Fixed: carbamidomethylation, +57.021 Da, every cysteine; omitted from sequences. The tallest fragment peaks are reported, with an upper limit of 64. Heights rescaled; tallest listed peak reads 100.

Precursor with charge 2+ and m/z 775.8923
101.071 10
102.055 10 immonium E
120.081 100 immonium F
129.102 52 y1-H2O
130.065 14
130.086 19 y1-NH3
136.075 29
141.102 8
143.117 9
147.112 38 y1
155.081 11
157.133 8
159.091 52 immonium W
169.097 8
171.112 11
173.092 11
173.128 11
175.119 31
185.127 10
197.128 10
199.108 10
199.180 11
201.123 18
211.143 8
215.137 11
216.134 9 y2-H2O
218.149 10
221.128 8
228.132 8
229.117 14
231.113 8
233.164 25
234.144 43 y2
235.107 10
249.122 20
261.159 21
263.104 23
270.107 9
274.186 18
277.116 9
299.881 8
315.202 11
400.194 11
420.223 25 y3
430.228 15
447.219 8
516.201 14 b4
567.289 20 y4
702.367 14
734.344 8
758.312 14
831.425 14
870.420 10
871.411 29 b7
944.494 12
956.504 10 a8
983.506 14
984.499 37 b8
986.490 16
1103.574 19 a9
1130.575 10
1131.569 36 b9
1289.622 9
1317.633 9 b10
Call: RQ(deam)DN(deam)EILIFWSK (0.95)
Elemental formula: C71H107N17O22 | Calculated mass: 1549.7777 Da | Intensity explained: 47% | Backbone bonds with an ion: 6 of 11 | Organism: Homo sapiens | Neutral mass: 1549.770 Da | Residues the ladder does not order: R1-N4, E5-L7

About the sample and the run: Organism(s): Homo sapiens. Sample conditions: material: dental calculus; extract: EDTA demineralization, FASP tryptic digest. Proteolysis: trypsin. Data were collected on Q Exactive HF.